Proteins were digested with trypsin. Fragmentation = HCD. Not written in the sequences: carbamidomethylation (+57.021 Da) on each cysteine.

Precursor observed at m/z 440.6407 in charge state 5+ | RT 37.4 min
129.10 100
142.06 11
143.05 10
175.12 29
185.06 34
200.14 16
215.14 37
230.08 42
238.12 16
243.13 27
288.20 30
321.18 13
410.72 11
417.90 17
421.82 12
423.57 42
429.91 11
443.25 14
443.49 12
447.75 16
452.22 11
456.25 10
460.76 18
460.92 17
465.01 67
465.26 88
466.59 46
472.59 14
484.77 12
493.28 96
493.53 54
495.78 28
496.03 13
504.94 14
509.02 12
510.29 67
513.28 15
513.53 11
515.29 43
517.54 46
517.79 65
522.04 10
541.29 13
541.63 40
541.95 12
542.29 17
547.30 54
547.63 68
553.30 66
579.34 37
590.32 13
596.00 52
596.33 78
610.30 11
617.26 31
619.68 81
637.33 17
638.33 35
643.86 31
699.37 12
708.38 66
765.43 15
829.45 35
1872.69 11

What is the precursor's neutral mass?
Neutral mass: 2198.167 Da; formula: (m/z − 1.00728) × 5.

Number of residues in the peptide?
Residues: 18.

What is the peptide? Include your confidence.
1) DNLAKELEEKKREAEQLR [0.99]

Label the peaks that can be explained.
619.68 [y15^3]; 596.33 [y14^3+i]; 510.29 [y12^3]; 553.30 [y13^3]; 708.38 [y11^2]; 596.00 [y14^3]; 515.29 [y8^2]; 230.08 [b2]; 579.34 [y9^2]; 829.45 [y13^2]; 643.86 [y10^2]; 288.20 [y2]; 175.12 [y1]; 542.29 [b5]; 472.59 [y11^3]; 699.37 [y11-H2O^2]

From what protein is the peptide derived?
Plasmalemma vesicle-associated protein (PLVAP, Q9BX97), residues 359 to 376.